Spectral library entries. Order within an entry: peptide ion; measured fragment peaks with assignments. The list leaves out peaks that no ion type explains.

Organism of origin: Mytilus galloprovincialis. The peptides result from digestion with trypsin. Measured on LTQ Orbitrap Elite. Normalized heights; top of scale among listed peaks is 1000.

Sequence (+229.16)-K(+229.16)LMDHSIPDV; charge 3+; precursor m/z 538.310
946.580;1000 b4
110.071;451 imm H
213.087;294 internal-PD
330.166;230 y3
185.092;194 internal-PD-CO
230.170;139 tag ion
1055.642;136 a5
1083.640;117 b5
233.113;96 y2
1152.658;75 b6-H2O
1142.677;73 a6
1170.671;48 b6
587.428;43 b1
225.098;37 internal-HS
831.555;32 b3
700.511;27 b2
559.432;20 a1
253.093;20 internal-DH
416.279;19 b3(2+)
118.086;17 y1
672.514;14 a2
803.555;14 a3
215.103;14 y2-H2O
Match confidence: confident, 99%

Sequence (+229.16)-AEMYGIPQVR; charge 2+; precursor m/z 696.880
230.170;1000 tag ion
781.374;715 b5
175.119;325 y1
482.273;280 y4-NH3
136.076;270 imm Y
499.297;199 y4
561.292;184 b3
430.249;141 b2
325.187;138 internal-PQV
724.350;135 b4
158.093;127 y1-NH3
866.464;121 a6
894.457;107 b6
832.475;101 y7
301.208;86 b1
963.507;84 y8
352.132;81 internal-MYG
1092.552;76 y9
257.161;58 y2-NH3
273.212;52 a1
402.256;50 a2
Match confidence: confident, 99%

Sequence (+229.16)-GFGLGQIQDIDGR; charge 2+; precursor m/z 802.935
232.140;1000 y2
230.170;435 tag ion
789.445;396 b6
460.251;347 y4
491.281;293 b3
604.365;272 b4
661.386;232 b5
576.370;210 a4
175.119;202 y1
287.191;198 b1
761.451;191 a6
406.265;169 a2
1145.613;164 b9
158.092;147 y1-NH3
120.081;117 imm F
357.177;107 internal-IQD
259.196;107 a1
902.528;99 b7
186.087;96 internal-GQ
330.141;94 y3-NH3
215.114;93 y2-NH3
434.260;92 b2
1001.500;87 y9
244.093;77 internal-QD
1171.603;72 y11
816.419;64 y7
347.167;62 y3
299.172;56 internal-LGQ
703.335;55 y6
575.279;49 y5
101.071;45 imm Q
112.087;42 imm R-NH3
1114.590;39 y10
1604.860;36 p
874.531;35 a7
1318.668;34 y12
944.478;32 y8
242.151;32 internal-QI
Match confidence: confident, 99%

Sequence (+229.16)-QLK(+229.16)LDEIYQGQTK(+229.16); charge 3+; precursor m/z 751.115
230.170;1000 tag ion
662.403;365 y4
477.324;287 y2
1056.684;277 b5
376.276;269 y1
358.229;235 b1
953.530;180 y6
790.464;178 y5
1185.725;129 b6
136.076;125 imm Y
101.071;103 imm Q
605.382;95 y3
471.315;93 b2
935.516;88 y6-H2O
330.235;80 a1
1298.811;74 b7
1270.815;72 a7
947.560;70 y12(2+)
Match confidence: confident, 99%